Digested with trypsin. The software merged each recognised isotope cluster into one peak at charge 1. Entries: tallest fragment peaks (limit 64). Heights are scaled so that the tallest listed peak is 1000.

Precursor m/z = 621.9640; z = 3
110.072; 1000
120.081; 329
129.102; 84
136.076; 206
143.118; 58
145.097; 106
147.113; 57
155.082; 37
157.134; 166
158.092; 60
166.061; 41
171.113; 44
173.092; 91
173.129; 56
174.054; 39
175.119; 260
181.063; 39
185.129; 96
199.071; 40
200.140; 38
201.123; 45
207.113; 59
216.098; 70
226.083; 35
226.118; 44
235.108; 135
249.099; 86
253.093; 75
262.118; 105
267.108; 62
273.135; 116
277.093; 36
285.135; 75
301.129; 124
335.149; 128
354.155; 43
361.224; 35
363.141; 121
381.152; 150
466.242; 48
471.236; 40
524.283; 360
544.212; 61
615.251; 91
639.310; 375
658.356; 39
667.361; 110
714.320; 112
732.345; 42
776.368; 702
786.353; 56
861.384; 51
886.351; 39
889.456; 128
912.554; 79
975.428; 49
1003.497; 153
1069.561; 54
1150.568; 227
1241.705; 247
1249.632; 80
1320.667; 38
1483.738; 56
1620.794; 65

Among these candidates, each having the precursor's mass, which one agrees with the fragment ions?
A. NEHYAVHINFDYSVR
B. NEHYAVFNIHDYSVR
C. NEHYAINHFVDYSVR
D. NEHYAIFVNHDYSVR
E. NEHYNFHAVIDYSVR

Best fit: B

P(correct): 0.99
Assigned peaks: 110.072 is immonium H, 120.081 is immonium F, 136.076 is immonium Y, 143.118 is internal AV-CO, 158.092 is y1-NH3, 171.113 is internal AV, 175.119 is y1, 207.113 is internal YA-CO, 216.098 is a2, 226.083 is b2-H2O, 235.108 is internal YA, 249.099 is internal EH-H2O, 253.093 is internal HD, 262.118 is internal FN, 267.108 is internal EH, 273.135 is internal HY-CO, 301.129 is internal HY, 361.224 is y3, 363.141 is b3-H2O, 381.152 is b3, 471.236 is internal HYAV, 524.283 is y4, 544.212 is b4, 615.251 is b5, 639.310 is y5, 714.320 is b6, 776.368 is y6, 861.384 is b7, 889.456 is y7, 975.428 is b8, 1003.497 is y8, 1150.568 is y9, 1249.632 is y10, 1320.667 is y11, 1483.738 is y12, 1620.794 is y13